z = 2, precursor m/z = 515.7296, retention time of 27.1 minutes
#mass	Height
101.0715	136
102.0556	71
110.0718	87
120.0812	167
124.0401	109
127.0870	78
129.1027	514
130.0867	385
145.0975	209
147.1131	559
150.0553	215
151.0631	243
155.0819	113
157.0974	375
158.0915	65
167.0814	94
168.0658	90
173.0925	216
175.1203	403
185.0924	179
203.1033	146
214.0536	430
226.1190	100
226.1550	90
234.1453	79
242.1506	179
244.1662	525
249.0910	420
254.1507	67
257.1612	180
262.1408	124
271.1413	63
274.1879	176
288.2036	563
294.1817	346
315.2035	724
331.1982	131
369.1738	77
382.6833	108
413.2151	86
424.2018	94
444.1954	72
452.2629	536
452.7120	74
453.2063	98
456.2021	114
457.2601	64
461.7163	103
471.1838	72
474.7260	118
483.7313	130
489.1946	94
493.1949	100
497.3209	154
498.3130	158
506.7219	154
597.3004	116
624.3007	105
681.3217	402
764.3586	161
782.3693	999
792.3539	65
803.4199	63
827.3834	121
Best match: TM(+15.99)TGSNEFK (confident, 99%)
Mods: oxidation on M2
Error: +0.9 ppm
Matched intensity: 37%
Bonds covered: 5 of 8
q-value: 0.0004
Neutral mass: 1029.445 Da
Order taken from the database: T1-M2, S5-E7
Fragment assignments: immonium E (102.0556); immonium F (120.0812); y1-H2O (129.1027); y1-NH3 (130.0867); y1 (147.1131); b2-CH4SO (185.0924); b2 (249.0910); y2 (294.1817); y7-H2O++ (382.6833); y8-H2O++ (456.2021); p-CH4SO++ (483.7313); p-H2O++ (506.7219); y5 (624.3007); y6 (681.3217); y7-H2O (764.3586); y7 (782.3693)

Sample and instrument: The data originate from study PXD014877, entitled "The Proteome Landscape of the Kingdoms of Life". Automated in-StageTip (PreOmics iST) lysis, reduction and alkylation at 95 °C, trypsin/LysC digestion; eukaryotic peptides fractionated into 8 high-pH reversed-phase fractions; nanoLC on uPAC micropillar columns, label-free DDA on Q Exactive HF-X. Recorded for this sample: organism: Gallus gallus; fraction: high-pH fraction 7. Proteins were cut into peptides with trypsin. Fragmentation | HCD.